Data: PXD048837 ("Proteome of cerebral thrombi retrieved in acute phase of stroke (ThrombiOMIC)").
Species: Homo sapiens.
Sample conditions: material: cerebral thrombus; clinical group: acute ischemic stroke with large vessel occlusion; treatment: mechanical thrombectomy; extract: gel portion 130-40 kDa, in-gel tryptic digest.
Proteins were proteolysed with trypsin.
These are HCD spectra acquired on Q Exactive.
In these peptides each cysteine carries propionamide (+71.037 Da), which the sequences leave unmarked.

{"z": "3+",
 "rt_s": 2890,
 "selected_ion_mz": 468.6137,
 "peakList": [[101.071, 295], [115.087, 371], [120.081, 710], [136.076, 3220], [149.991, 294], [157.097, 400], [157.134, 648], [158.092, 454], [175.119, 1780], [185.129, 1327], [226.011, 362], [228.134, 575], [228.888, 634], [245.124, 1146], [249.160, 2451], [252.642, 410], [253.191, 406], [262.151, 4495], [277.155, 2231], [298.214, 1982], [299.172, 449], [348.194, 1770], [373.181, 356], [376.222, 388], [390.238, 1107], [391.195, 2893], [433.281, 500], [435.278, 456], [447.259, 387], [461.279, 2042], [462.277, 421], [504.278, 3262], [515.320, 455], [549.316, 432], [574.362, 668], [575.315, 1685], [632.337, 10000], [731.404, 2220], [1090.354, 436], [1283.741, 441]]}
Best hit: YLIALVVGALESR (prob. 0.99)
Modified residues: none; Formula: C65H110N16O18; Calculated monoisotopic mass: 1402.8184 Da; Error: +0.6 ppm; Cleavages seen: 11 of 12; From protein: Leukotriene A-4 hydrolase (LTA4H, P09960); Location: 201-213; Neutral mass: 1402.819 Da; Cleavage: one end was not made by the enzyme; Residues whose order the peaks leave open: Y1-L2
Fragment assignments: 175.119 (y1) | 262.151 (y2) | 391.195 (y3) | 504.278 (y4) | 252.642 (y4 2+) | 575.315 (y5) | 632.337 (y6) | 731.404 (y7) | 277.155 (b2) | 390.238 (b3) | 461.279 (b4) | 574.362 (b5) | 158.092 (y1-NH3) | 245.124 (y2-NH3) | 373.181 (y3-H2O) | 249.160 (a2) | 433.281 (a4) | 157.097 (internal-VG) | 157.134 (internal-IA-CO) | 185.129 (internal-IA) | 228.134 (internal-VGA) | 298.214 (internal-LIA) | 136.076 (Y immonium)